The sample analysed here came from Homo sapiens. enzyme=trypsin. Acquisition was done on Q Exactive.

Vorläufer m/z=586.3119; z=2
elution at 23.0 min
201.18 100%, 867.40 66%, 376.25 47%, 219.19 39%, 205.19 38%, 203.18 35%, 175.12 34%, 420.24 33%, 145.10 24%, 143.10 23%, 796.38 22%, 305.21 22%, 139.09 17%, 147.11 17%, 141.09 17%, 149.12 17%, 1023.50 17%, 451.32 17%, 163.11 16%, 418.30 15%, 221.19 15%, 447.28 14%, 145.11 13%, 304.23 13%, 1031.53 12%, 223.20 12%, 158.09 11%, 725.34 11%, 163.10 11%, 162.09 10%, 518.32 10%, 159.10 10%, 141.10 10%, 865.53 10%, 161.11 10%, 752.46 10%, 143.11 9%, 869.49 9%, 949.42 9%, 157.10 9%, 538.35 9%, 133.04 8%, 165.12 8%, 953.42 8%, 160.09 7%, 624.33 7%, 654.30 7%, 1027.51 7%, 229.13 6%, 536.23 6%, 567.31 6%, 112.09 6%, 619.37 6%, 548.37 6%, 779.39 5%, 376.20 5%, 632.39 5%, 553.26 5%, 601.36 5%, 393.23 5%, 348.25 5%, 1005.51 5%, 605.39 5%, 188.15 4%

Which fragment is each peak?
ion	m/z
y1	175.12
y3	393.23
y4	553.26
y5	654.30
y6	725.34
y7	796.38
b1	376.25
b2	447.28
b3	518.32
b4	619.37
b5	779.39
y1-NH3	158.09
y2-NH3	229.13
y3-NH3	376.20
y4-NH3	536.23
b4-H2O	601.36
a1	348.25
immonium R-NH3	112.09
immonium C(cam)	133.04
intact tag	305.21

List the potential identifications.
[iTRAQ8plex]-AAATC[Carbamidomethyl]FAR
Est. probability: 99%